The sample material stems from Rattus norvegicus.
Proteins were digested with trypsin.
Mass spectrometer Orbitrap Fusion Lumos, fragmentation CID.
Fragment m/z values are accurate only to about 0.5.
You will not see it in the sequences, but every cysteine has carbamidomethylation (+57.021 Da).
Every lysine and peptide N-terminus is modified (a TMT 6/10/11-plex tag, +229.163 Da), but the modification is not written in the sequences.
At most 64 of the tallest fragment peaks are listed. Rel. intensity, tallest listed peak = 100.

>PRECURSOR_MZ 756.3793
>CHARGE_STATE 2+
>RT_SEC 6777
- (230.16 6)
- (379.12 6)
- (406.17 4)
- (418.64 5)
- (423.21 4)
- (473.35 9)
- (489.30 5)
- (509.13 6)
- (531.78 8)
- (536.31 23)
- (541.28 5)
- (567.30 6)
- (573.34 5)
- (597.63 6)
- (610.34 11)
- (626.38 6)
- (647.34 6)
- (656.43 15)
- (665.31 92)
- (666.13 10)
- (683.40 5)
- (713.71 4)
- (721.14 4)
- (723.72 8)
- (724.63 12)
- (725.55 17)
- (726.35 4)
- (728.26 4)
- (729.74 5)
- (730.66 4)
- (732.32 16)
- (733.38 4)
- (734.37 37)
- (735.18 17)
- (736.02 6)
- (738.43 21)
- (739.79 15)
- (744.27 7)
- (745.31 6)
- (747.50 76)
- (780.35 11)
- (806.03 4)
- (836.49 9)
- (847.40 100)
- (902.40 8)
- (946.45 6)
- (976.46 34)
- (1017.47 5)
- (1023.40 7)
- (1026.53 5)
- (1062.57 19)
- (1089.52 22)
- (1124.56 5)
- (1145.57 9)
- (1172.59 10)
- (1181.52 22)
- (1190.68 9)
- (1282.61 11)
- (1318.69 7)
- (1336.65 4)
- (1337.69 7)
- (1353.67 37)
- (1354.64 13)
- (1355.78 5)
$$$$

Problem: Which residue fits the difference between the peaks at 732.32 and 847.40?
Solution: The difference is 115.08, which corresponds to aspartate (D), residue mass 115.03.

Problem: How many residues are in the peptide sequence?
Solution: Length: 11 residues.

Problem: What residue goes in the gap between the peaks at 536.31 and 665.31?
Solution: Subtraction gives 129.00, which matches the residue mass of glutamate (E) (129.04).

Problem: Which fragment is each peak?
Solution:
ion	m/z
y3-NH3	406.17
y3	423.21
b3	489.30
y4	536.31
y5-H2O	647.34
y5	665.31
y5 isotope	666.13
b5	732.32
b5 isotope	733.38
parent-H2O++	747.50
y6	780.35
b6	847.40
b7	976.46
y8	1023.40
b8	1089.52
y9	1124.56
b9-H2O	1172.59
y10	1181.52
b9	1190.68
b10	1337.69

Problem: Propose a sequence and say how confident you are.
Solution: TGTNEDELTFR (prob. 0.99)

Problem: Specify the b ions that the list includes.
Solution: b3, b5, b6, b7, b8, b9 and b10.

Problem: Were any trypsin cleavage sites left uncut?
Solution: No missed cleavages.